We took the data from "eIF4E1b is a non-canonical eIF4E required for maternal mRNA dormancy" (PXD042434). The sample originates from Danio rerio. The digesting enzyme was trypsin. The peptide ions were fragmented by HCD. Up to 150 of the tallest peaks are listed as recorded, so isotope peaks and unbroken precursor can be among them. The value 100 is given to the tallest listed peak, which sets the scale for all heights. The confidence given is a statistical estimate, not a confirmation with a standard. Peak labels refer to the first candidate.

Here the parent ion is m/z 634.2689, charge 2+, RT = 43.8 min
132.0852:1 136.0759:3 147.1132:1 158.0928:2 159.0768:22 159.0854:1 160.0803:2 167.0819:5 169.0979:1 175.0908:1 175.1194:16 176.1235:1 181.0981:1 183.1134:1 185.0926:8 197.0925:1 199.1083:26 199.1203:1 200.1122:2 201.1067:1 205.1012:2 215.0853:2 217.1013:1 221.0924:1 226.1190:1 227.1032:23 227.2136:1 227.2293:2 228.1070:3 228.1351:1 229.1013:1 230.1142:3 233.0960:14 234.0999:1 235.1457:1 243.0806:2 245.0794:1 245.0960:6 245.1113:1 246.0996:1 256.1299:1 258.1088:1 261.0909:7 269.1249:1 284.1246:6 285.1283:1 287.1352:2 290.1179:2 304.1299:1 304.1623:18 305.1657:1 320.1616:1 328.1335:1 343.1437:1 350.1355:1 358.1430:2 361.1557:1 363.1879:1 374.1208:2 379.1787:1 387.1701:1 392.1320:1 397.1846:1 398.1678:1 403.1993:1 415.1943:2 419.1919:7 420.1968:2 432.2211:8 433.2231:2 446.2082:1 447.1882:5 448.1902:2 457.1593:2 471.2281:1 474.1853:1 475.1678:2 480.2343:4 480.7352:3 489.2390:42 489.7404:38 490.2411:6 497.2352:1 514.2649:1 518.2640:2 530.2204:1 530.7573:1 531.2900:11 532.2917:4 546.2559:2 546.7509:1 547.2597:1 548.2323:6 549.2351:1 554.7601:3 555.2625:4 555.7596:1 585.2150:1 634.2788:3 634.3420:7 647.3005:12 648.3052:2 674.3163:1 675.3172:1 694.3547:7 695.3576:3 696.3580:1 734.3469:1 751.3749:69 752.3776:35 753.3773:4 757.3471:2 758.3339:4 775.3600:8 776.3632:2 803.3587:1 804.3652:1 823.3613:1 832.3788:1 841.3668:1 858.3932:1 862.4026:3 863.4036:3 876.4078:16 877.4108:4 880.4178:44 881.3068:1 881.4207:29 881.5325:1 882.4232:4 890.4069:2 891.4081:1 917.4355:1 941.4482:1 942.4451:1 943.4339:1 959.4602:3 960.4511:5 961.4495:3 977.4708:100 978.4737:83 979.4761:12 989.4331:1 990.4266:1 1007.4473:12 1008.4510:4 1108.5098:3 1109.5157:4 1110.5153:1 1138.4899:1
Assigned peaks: y1-NH3 (158.0928) | y1 (175.1194) | y1 iso1 (176.1235) | a2 (233.0960) | a2 iso1 (234.0999) | b2-H2O (243.0806) | b2 (261.0909) | y2-NH3 (287.1352) | y2 (304.1623) | y2 iso1 (305.1657) | int. MTQ-H2O (343.1437) | int. MTQ (361.1557) | b3-H2O (374.1208) | y6-H2O++ (379.1787) | b3 (392.1320) | y3 (419.1919) | y3 iso1 (420.1968) | b4-H2O (475.1678) | y4-H2O (530.2204) | y4 (548.2323) | y4 iso1 (549.2351) | y5 (647.3005) | y5 iso1 (648.3052) | y6-H2O (757.3471) | y6-NH3 (758.3339) | y6 (775.3600) | y6 iso1 (776.3632) | y7-H2O (858.3932) | y7 (876.4078) | y7 iso1 (877.4108) | y8-H2O (989.4331) | y8-NH3 (990.4266) | y8 (1007.4473) | y8 iso1 (1008.4510) | y9 (1138.4899)
Rank 1: EMMTQVEDER
Posterior probability: 0.99
Mass error: +1.0 ppm; Matched intensity: 18%; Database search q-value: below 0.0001; Protein match: Myosin-11a isoform X1 (myh11a, A0A8M9QFE6); Precursor neutral mass: 1266.523 Da
Another precursor seems to contribute: SAMPEGYVQER (2+), giving b2 (159.0768) | b3 (290.1179) | b4 (387.1701) | y3 (432.2211) | y4 (531.2900) | y5 (694.3547) | y6 (751.3749) | y7 (880.4178) | y8 (977.4708) | y9 (1108.5098)